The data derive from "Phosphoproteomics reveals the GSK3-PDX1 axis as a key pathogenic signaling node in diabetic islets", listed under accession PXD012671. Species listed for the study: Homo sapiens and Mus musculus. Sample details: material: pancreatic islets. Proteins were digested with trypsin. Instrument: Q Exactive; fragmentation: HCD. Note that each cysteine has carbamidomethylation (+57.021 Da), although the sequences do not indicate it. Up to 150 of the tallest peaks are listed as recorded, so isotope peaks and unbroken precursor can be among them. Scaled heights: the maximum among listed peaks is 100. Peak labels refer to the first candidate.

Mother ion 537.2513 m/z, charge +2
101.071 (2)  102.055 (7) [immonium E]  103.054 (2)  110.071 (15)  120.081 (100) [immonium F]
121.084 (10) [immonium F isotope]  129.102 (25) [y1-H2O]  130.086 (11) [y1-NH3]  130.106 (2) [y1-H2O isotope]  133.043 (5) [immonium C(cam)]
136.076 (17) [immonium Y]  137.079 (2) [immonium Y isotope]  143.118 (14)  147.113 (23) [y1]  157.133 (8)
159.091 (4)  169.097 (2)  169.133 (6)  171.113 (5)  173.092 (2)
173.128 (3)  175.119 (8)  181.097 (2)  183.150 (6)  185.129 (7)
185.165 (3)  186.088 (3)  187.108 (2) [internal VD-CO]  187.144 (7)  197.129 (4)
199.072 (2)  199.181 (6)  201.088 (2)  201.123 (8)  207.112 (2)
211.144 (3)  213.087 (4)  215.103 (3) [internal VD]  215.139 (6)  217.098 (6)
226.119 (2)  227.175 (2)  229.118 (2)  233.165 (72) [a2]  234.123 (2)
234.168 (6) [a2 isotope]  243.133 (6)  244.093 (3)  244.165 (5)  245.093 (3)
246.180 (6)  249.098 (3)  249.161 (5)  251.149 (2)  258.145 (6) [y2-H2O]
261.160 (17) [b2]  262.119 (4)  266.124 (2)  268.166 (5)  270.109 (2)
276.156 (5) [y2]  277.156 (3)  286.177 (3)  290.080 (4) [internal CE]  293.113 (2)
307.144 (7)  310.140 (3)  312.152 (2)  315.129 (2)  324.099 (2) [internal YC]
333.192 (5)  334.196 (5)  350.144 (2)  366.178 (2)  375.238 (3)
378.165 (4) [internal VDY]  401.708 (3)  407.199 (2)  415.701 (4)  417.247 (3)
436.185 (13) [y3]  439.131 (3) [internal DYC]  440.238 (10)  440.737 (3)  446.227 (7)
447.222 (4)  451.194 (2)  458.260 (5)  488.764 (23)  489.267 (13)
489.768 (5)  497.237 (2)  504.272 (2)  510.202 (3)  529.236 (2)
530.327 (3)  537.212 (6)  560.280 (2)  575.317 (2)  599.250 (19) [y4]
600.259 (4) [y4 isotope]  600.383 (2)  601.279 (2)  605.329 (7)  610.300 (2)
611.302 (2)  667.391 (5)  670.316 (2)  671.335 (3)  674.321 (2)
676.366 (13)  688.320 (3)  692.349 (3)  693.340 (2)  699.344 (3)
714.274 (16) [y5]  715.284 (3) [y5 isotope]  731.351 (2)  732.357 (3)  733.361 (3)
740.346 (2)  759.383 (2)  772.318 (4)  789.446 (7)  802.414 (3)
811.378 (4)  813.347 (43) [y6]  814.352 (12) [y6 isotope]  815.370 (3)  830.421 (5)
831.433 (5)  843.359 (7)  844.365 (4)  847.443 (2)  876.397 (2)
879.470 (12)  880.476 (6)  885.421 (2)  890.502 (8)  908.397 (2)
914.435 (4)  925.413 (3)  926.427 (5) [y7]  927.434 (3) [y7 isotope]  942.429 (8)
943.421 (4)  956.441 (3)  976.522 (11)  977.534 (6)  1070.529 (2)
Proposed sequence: FIVDYCEK, probability 0.99
Monoisotopic mass: 1072.4899 Da
Intensity explained: 46%
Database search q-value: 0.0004
Species: Homo sapiens
Residues whose order the peaks leave open: none
Probably mixed in: VANREENEILPPDHLNGVK [z=4] - b2 171.113, y2 246.180, y4 417.247, y5 530.327, y6 667.391, b6 699.344, y8 879.470, b8 942.429, y9 976.522